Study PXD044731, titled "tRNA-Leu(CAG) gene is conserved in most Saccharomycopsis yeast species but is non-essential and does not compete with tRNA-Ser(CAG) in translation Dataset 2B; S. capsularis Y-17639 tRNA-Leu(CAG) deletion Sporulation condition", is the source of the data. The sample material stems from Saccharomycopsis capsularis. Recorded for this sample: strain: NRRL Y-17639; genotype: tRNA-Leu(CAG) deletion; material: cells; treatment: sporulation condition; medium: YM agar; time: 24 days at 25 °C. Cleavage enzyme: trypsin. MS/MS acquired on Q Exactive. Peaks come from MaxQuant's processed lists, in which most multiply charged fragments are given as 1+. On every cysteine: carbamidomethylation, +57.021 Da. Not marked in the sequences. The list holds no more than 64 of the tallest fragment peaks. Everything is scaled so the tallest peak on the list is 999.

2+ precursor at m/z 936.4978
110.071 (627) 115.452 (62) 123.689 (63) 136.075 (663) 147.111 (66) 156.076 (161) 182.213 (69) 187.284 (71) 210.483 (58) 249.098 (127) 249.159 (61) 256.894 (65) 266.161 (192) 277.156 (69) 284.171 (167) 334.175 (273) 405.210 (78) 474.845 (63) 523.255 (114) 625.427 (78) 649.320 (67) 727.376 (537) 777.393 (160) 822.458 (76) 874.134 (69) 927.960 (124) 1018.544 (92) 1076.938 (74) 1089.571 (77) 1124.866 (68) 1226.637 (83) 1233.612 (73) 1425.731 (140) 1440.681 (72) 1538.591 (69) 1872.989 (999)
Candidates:
1) IGYIAQHALQHVEQHK	0.99
Molecular formula: C84H130N26O23
Theoretical neutral mass: 1870.9802 Da
Mass error: +0.4 ppm
Intensity explained: 46%
Protein match: New1 protein (DASC09_042930, A0AAV5QQ97)
Peak identities:
mz,ion
110.071,imm(H)
136.075,imm(Y)
147.111,y1
266.161,y2-H2O
284.171,y2
334.175,b3
405.210,internal GYIA
523.255,y4-H2O
777.393,y6
1018.544,y8
1089.571,y9
1226.637,y10
1425.731,y12